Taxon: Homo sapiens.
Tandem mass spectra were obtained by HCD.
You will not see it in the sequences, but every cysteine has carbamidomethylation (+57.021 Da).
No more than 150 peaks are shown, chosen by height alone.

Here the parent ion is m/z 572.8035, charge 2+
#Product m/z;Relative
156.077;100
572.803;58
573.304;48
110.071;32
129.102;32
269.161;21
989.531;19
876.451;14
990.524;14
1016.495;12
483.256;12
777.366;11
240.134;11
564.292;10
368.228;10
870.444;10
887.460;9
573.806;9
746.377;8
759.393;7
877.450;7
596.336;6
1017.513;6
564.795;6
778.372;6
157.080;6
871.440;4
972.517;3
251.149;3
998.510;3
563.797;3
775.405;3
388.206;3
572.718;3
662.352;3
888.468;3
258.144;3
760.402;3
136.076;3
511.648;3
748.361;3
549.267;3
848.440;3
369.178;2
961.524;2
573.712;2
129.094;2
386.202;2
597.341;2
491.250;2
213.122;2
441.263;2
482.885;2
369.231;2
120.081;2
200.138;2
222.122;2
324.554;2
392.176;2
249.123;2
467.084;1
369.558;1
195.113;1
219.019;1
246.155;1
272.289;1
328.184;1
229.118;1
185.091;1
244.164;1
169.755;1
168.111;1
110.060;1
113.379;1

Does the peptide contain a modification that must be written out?
No modification to report.

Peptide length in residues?
Peptide length = 9 residues.

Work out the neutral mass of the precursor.
1143.592 Da, which is the difference m/z − 1.00728 multiplied by 2.

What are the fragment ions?
| m/z | ion |
|---|---|
| 156.077 | y1 |
| 572.803 | precursor^2 |
| 573.304 | precursor^2 iso1 |
| 110.071 | imm(H) |
| 269.161 | y2 |
| 989.531 | b8 |
| 876.451 | b7 |
| 1016.495 | y8 |
| 483.256 | y4 |
| 777.366 | b6 |
| 240.134 | b2-18 |
| 564.292 | precursor-17^2 |
| 368.228 | y3 |
| 870.444 | y7-17 |
| 887.460 | y7 |
| 573.806 | precursor^2 iso2 |
| 759.393 | y6 |
| 877.450 | b7 iso1 |
| 596.336 | y5 |
| 564.795 | precursor-17^2 iso1 |
| 778.372 | b6 iso1 |
| 157.080 | y1 iso1 |
| 871.440 | y7-17 iso1 |
| 972.517 | b8-17 |
| 251.149 | y2-18 |
| 563.797 | precursor-18^2 |
| 662.352 | b5 |
| 888.468 | y7 iso1 |
| 258.144 | b2 |
| 760.402 | y6 iso1 |
| 136.076 | imm(Y) |
| 549.267 | b4 |
| 369.178 | b3-17 |
| 386.202 | b3 |
| 597.341 | y5 iso1 |
| 491.250 | internal YLDV |
| 369.231 | y3 iso1 |
| 328.184 | internal LDV |
| 229.118 | internal LD |

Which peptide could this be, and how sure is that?
KEQYLDVLH (confidence 0.99)

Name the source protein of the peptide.
TBC1 domain family member 7 (TBC1D7, Q9P0N9), residues 82 to 90.

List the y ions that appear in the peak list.
y1, y2, y3, y4, y5, y6, y7 and y8.

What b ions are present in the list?
b2, b3, b4, b5, b6, b7 and b8.